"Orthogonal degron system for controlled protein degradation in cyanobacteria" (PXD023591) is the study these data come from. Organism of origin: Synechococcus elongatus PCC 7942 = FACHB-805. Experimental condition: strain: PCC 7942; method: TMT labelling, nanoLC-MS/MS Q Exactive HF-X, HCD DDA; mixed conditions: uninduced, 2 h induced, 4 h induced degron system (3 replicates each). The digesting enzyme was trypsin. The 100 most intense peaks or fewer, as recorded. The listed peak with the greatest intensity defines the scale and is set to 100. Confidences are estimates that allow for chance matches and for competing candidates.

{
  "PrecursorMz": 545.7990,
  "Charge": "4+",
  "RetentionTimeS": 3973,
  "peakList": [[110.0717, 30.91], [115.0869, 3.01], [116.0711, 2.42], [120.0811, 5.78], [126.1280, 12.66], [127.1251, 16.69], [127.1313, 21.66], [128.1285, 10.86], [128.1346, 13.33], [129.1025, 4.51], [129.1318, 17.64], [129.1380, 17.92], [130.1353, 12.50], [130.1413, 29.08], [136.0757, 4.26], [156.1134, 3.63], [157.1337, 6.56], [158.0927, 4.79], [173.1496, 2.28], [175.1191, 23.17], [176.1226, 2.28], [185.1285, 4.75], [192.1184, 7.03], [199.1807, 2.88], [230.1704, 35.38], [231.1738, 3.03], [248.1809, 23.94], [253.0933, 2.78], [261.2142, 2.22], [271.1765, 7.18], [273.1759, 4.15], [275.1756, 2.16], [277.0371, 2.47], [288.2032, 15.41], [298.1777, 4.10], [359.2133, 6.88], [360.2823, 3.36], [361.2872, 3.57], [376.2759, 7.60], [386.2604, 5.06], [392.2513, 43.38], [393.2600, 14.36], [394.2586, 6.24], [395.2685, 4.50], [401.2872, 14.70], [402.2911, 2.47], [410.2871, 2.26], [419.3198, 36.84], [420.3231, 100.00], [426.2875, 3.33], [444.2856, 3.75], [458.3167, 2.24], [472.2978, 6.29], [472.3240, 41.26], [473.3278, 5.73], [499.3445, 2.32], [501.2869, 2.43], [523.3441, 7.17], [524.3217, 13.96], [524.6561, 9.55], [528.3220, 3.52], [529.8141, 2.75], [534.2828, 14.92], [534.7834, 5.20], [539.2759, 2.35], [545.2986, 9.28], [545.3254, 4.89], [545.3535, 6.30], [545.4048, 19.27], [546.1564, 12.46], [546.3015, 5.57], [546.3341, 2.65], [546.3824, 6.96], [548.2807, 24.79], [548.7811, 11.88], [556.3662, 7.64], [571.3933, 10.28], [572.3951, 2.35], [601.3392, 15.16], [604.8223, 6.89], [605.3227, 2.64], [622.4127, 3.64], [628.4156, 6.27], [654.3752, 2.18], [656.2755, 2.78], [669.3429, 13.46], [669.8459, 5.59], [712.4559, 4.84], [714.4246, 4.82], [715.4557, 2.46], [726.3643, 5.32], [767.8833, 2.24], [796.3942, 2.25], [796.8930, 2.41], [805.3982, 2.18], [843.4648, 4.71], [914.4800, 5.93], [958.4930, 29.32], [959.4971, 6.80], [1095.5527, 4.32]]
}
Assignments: 110.07 (Imm-H); 126.13 (reporter ion); 127.13 (reporter ion); 127.13 (reporter ion); 128.13 (reporter ion); 128.13 (reporter ion); 129.13 (reporter ion); 129.14 (reporter ion); 130.14 (reporter ion); 130.14 (reporter ion); 158.09 (y1-17); 175.12 (y1); 176.12 (y1 13C); 230.17 (intact tag); 231.17 (intact tag 13C); 271.18 (y2-17); 288.20 (y2); 359.21 (b1); 401.29 (y3); 402.29 (y3 13C); 472.30 (b2); 472.32 (y4); 473.33 (y4 13C); 539.28 (b7-18(2+)); 548.28 (b7(2+)); 548.78 (b7(2+) 13C); 571.39 (y5); 572.40 (y5 13C); 601.34 (b3); 604.82 (b8(2+)); 605.32 (b8(2+) 13C); 628.42 (y6); 669.34 (b9(2+)); 669.85 (b9(2+) 13C); 714.42 (b4); 726.36 (b10(2+)); 767.88 (b11-18(2+)); 796.39 (b12-18(2+)); 796.89 (b12-17(2+)); 805.40 (b12(2+)); 843.46 (b5); 958.49 (b6); 959.50 (b6 13C); 1095.55 (b7)
Candidates, best first:
1. [TMT6plex]-EIELEDHIENTGVALIR, almost certain
PTMs: a TMT 6/10/11-plex tag on the N-terminus
Molecular formula: C92[13C]4H159N24[15N]O32
Matched intensity: 52%
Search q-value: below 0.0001
Measured neutral mass: 2179.167 Da
Stretches of unproven order: none